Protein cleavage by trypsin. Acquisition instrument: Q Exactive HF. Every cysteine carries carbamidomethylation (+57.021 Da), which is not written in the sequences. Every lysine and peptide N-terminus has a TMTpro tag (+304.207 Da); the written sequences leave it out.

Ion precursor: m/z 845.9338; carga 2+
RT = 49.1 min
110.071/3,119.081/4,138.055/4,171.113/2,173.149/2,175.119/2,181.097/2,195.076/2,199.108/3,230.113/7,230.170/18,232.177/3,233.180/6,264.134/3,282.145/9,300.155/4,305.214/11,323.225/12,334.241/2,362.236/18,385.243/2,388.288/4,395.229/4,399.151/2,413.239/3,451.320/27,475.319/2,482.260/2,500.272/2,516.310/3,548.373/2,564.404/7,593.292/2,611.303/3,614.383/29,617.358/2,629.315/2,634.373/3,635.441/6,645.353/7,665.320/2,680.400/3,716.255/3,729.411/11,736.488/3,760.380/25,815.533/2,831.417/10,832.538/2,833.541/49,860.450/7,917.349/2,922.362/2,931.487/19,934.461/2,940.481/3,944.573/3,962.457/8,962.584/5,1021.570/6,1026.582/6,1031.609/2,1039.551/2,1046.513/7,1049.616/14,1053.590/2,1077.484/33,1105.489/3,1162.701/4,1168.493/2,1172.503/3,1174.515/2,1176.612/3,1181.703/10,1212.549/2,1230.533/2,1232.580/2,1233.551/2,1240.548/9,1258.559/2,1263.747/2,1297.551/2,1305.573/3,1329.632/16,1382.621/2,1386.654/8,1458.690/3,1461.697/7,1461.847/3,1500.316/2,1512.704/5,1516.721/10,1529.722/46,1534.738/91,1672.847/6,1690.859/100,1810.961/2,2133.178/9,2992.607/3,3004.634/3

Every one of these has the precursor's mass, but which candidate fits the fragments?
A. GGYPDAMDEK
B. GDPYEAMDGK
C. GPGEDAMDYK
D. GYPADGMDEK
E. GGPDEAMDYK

Answer C: GPGEDAMDYK. Matched b and y ions stand at 5 for A, 5 for B, 17 for C, 5 for D and 14 for E.

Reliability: 99%
Fragment annotation: whole tag (305.21), a1 (334.24), b1 (362.24), internal PGED (399.15), y1 (451.32), b3 (516.31), y2 (614.38), a4 (617.36), b4 (645.35), y9 2+ (665.32), y3 (729.41), b5 (760.38), b6 (831.42), y4 (860.45), y5 (931.49), a7 (934.46), b7 (962.46), y6 (1046.51), b8 (1077.48), a9 (1212.55), y8 (1232.58), b9 (1240.55), y9 (1329.63), precursor (1690.86)